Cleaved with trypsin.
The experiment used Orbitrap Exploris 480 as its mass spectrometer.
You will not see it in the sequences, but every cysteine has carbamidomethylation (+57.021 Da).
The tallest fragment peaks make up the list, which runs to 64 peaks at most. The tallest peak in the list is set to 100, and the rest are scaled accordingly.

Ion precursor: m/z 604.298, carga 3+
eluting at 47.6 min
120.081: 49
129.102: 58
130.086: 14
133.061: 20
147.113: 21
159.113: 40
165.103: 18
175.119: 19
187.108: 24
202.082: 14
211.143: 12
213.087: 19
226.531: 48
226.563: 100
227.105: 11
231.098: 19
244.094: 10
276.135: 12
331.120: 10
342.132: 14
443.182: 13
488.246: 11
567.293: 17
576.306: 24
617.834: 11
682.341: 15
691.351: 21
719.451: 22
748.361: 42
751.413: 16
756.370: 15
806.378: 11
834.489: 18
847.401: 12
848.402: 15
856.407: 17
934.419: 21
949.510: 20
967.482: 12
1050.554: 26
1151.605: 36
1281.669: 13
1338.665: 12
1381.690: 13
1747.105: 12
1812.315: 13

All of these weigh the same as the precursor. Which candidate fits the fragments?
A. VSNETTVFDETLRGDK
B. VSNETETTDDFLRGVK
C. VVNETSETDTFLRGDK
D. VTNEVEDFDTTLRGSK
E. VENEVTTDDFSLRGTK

Option B.

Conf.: 0.99
Ions assigned: 120.081 is imm F, 129.102 is y1-H2O+, 130.086 is y1-NH3+, 147.113 is y1+, 159.113 is a2+, 187.108 is b2+, 567.293 is y10-H2O++, 576.306 is y10++, 682.341 is y12-H2O++, 691.351 is y12++, 719.451 is y6+, 834.489 is y7+, 847.401 is y15-H2O++, 856.407 is y15++, 949.510 is y8+, 1050.554 is y9+, 1151.605 is y10+, 1381.690 is y12+